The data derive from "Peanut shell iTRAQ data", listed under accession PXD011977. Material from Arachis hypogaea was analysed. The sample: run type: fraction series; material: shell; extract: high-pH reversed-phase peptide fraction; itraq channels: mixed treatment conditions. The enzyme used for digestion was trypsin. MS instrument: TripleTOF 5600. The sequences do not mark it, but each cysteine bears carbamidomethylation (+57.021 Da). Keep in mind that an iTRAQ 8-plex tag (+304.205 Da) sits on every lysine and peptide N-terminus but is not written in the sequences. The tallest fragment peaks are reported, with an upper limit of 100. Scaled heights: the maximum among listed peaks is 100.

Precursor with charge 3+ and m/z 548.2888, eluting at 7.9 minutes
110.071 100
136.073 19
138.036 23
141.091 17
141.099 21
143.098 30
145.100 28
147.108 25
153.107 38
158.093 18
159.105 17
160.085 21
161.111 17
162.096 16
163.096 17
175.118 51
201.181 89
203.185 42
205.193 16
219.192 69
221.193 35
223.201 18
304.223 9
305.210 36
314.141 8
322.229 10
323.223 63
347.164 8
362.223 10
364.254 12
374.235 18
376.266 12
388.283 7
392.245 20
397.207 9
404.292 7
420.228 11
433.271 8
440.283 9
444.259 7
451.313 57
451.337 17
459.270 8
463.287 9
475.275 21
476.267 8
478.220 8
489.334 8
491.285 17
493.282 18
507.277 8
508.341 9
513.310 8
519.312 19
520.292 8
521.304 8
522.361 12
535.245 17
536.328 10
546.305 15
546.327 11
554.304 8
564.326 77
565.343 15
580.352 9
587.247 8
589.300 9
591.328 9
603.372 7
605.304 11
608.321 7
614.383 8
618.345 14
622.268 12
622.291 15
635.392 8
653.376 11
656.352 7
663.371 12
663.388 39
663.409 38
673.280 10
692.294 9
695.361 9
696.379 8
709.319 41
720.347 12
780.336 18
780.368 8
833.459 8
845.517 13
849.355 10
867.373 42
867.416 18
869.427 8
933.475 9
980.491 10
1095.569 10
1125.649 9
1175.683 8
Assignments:
y1	175.118
y4	478.220
y5	535.245
y6	622.268
y7	709.319
y8	780.336
y9	867.373
b1	392.245
b2	493.282
b3	564.326
b4	663.388
y1-NH3	158.093
y7-NH3	692.294
y9-H2O	849.355
b2-H2O	475.275
b3-H2O	546.327
b6-H2O	845.517
a1	364.254
a3	536.328
intact tag	305.210
Assignment: STAVISASSGSSER - secure
Elemental formula: C59[13C]7H115N20[15N]O27; Theoretical neutral mass: 1641.8476 Da; Error: -1.9 ppm; Matched intensity: 26%; Cleavages seen: 11 of 13; Neutral mass: 1641.845 Da